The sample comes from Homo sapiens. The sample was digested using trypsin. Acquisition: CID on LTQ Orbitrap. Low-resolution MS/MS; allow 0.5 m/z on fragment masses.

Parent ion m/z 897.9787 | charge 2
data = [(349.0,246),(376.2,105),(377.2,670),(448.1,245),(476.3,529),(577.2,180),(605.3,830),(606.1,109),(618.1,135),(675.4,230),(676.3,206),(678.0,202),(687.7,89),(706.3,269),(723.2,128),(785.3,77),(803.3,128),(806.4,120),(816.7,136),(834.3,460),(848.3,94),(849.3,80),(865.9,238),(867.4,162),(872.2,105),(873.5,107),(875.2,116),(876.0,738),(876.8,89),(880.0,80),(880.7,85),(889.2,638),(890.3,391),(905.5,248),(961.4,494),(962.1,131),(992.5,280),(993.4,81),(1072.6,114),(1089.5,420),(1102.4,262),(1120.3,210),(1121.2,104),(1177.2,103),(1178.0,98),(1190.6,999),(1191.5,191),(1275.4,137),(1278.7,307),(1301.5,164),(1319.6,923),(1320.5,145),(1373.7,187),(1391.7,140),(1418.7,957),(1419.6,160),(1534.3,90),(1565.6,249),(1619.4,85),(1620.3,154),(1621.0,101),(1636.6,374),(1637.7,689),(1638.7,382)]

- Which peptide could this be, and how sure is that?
  1) (+229.16)-FVETQASQGTLQTR [99%]

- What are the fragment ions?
  675.4 is y6, 803.3 is y7 +Q, 961.4 is y9 +AS, 1089.5 is y10 +Q, 1190.6 is y11 +T, 1319.6 is y12 +E, 1418.7 is y13 +V, 377.2 is b1 +(+229.16)-F, 476.3 is b2 +V, 605.3 is b3 +E, 706.3 is b4 +T, 834.3 is b5 +Q, 905.5 is b6 +A, 992.5 is b7 +S, 1278.7 is b10 +QGT, 1391.7 is b11 +L, 785.3 is y7-H2O, 1373.7 is b11-H2O, 577.2 is a3, 806.4 is a5, 889.2 is precursor-H2O++, 606.1 is b3 isotope, 993.4 is b7 isotope, 1191.5 is y11 isotope, 1320.5 is y12 isotope, 1419.6 is y13 isotope

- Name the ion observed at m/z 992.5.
  The identity of the m/z 992.5 peak is b7: the first 7 residues (FVETQAS), charge 1+.